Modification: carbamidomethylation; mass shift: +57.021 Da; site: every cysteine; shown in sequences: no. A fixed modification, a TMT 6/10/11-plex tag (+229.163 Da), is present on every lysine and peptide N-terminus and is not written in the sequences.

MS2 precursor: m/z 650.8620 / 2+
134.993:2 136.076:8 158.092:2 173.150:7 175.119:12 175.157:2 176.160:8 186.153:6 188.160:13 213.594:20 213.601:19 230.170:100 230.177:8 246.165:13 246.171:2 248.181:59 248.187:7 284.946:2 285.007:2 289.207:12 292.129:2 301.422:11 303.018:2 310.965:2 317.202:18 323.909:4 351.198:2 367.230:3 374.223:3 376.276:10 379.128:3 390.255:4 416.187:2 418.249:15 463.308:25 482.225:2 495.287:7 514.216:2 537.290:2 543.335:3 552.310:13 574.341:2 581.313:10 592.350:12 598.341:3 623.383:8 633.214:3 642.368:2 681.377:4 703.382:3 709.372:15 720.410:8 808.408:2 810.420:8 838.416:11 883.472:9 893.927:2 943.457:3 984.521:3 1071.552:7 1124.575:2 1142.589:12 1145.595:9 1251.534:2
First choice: STYQESK
P(correct): 99%
Formula: C51[13C]8H95N11[15N]2O19
Calculated monoisotopic mass: 1299.7076 Da
Error: +1.4 ppm
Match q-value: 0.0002
From protein: PDZ domain-containing protein 2 (Pdzd2, E9Q1M1)
Protein's organism: Mus musculus
Order not fixed by the main ion series: none
Ion assignments:
134.993 2 ?
136.076 8 imm Y
158.092 2 ?
173.150 7 ?
175.119 12 ?
175.157 2 ?
176.160 8 ?
186.153 6 ?
188.160 13 ?
213.594 20 ?
213.601 19 ?
230.170 100 intact tag
230.177 8 ?
246.165 13 ?
246.171 2 ?
248.181 59 ?
248.187 7 ?
284.946 2 ?
285.007 2 ?
289.207 12 a1
292.129 2 ?
301.422 11 ?
303.018 2 ?
310.965 2 ?
317.202 18 b1
323.909 4 ?
351.198 2 ?
367.230 3 ?
374.223 3 ?
376.276 10 y1
379.128 3 ?
390.255 4 a2
416.187 2 ?
418.249 15 b2
463.308 25 y2
482.225 2 ?
495.287 7 ?
514.216 2 ?
537.290 2 ?
543.335 3 ?
552.310 13 ?
574.341 2 y3-H2O
581.313 10 b3
592.350 12 y3
598.341 3 ?
623.383 8 ?
633.214 3 ?
642.368 2 ?
681.377 4 a4
703.382 3 y4-NH3
709.372 15 b4
720.410 8 y4
808.408 2 ?
810.420 8 a5
838.416 11 b5
883.472 9 y5
893.927 2 ?
943.457 3 ?
984.521 3 y6
1071.552 7 ?
1124.575 2 ?
1142.589 12 ?
1145.595 9 ?
1251.534 2 ?

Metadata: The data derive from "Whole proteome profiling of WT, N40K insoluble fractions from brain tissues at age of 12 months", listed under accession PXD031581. Source organism: Mus musculus. Recorded for this sample: run type: fraction series; material: hippocampus; time: 12 months of age; extract: RIPA-insoluble fraction (8 M urea, 2% SDS); tmt mix: wild type and N40K transgenic; fraction: 36. Proteins were proteolysed with trypsin. Precursors were fragmented using HCD; instrument: Q Exactive HF.